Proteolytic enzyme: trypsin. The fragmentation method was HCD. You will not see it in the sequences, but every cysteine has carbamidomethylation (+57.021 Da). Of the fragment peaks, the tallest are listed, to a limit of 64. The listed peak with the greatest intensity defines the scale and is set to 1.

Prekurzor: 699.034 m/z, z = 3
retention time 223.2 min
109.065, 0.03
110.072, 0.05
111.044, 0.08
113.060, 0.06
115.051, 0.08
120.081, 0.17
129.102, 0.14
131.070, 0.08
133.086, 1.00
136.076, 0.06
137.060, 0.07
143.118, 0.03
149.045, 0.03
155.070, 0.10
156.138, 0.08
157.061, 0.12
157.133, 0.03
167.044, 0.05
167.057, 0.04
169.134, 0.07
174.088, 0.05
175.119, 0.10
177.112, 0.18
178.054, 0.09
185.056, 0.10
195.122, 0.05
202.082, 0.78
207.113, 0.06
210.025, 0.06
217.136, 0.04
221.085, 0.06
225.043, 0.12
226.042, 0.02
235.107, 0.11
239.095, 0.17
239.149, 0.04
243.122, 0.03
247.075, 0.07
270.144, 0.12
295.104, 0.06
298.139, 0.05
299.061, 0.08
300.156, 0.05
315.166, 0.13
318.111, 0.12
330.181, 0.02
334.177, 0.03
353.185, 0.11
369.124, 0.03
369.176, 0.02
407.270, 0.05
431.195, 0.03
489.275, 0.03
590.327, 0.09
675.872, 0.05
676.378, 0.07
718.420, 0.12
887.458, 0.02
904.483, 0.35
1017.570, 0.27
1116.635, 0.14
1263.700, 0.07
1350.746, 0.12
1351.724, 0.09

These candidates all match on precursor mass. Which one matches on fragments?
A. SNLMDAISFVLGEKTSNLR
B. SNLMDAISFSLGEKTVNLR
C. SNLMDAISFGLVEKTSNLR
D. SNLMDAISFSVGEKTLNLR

A, which is SNLMDAISFVLGEKTSNLR. In terms of matched b and y ions, the counts are 12 for A, 7 for B, 10 for C and 7 for D.

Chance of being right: 99%
Matched peaks:
202.082 b2
904.483 y8
1017.570 y9
120.081 F immonium
1116.635 y10
315.166 b3
318.111 internal MDA
718.420 y6
1350.746 y12
175.119 y1
185.056 b2-NH3
590.327 y5
1263.700 y11
676.378 y12++ isotope
174.088 a2
675.872 y12++
300.156 internal DAI
298.139 b3-NH3
489.275 y4
334.177 internal SFV
431.195 internal LMDA
887.458 y8-NH3